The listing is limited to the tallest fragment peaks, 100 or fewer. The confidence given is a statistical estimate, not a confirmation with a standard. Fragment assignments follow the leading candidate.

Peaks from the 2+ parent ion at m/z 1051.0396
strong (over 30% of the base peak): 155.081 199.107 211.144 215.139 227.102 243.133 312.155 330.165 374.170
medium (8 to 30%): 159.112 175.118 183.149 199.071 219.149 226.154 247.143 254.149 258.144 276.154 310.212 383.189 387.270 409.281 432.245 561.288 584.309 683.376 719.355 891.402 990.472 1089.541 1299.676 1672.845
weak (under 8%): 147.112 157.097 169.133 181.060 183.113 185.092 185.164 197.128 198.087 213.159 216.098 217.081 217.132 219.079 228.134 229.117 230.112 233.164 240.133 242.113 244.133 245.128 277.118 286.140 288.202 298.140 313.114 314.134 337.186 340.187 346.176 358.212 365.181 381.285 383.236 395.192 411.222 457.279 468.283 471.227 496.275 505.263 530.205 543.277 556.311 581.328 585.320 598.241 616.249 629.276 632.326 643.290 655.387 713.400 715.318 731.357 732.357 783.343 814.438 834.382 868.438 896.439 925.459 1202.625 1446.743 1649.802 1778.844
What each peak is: 147.112 (y1); 276.154 (y2); 432.245 (y4); 561.288 (y5); 632.326 (y6); 719.355 (y7); 834.382 (y8); 891.402 (y9); 990.472 (y10); 1089.541 (y11); 1202.625 (y12); 1299.676 (y13); 1446.743 (y14); 1672.845 (y16); 243.133 (b2); 330.165 (b3); 258.144 (y2-H2O); 543.277 (y5-H2O); 312.155 (b3-H2O); 411.222 (b4-H2O); 215.139 (a2); 286.140 (internal-EGV); 310.212 (internal-PLV); 358.212 (internal-FPL); 374.170 (internal-PEF); 409.281 (internal-PLVV); 457.279 (internal-FPLV); 581.328 (internal-PLVVGD); 584.309 (internal-PEFPL); 683.376 (internal-PEFPLV)
Assignment: IESVPEFPLVVGDSAEGVEK (99%)
Formula: C94H149N21O33; Bond coverage: 16 of 19; Precursor neutral mass: 2100.065 Da; Order not shown by the fragments: I1-E2, P5-E6, G17-V18

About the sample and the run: Enzyme used for proteolysis: trypsin. Fragmented using HCD.